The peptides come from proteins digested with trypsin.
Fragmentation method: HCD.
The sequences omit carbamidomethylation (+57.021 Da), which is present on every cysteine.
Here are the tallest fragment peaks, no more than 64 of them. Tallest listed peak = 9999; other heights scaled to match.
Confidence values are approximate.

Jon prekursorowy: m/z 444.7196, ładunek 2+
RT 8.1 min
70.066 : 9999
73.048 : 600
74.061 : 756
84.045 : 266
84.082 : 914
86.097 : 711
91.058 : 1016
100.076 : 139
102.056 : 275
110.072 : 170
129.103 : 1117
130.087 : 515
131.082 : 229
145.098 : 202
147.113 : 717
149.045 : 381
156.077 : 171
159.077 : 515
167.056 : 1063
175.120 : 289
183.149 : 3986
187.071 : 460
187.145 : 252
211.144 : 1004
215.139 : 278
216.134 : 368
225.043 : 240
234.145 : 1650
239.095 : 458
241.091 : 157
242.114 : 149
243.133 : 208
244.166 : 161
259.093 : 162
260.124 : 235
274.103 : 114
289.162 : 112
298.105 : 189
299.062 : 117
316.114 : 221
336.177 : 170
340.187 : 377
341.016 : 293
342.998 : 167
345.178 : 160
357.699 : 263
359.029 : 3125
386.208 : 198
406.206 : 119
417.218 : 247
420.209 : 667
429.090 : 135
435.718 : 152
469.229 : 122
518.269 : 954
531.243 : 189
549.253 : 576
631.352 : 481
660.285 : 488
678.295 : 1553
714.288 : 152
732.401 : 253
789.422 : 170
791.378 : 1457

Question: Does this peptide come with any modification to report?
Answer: No modifications to list.

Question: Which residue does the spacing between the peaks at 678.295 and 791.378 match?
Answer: The distance between the peaks is 113.083, which fits the residue mass of leucine or isoleucine (L/I), 113.084.

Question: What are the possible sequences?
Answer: PLEEGESK
Reliability: 0.99

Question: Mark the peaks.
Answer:
P immonium 70.066
E-H2O immonium 84.045
K-NH3 immonium 84.082
L/I immonium 86.097
E immonium 102.056
y1-H2O 129.103
y1-NH3 130.087
y1 147.113
internal EG-CO 159.077
a2 183.149
internal EG 187.071
b2 211.144
internal LE-CO 215.139
y2-H2O 216.134
y2 234.145
internal LE 243.133
internal EE 259.093
internal GES 274.103
internal EEG-H2O 298.105
internal EEG 316.114
b3 340.187
y3-H2O 345.178
y4 420.209
p-H2O²⁺ 435.718
b4 469.229
y5-H2O 531.243
y5 549.253
y6-H2O 660.285
y6 678.295
y7 791.378

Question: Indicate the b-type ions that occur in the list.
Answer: b2, b3 and b4.

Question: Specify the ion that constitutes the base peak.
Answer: Peak m/z 70.066 -> P immonium: the immonium ion of proline.

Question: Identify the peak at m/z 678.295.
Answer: At m/z 678.295: y6, corresponding to the last 6 residues (EEGESK), charge 1+.

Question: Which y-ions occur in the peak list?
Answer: y1, y2, y4, y5, y6 and y7.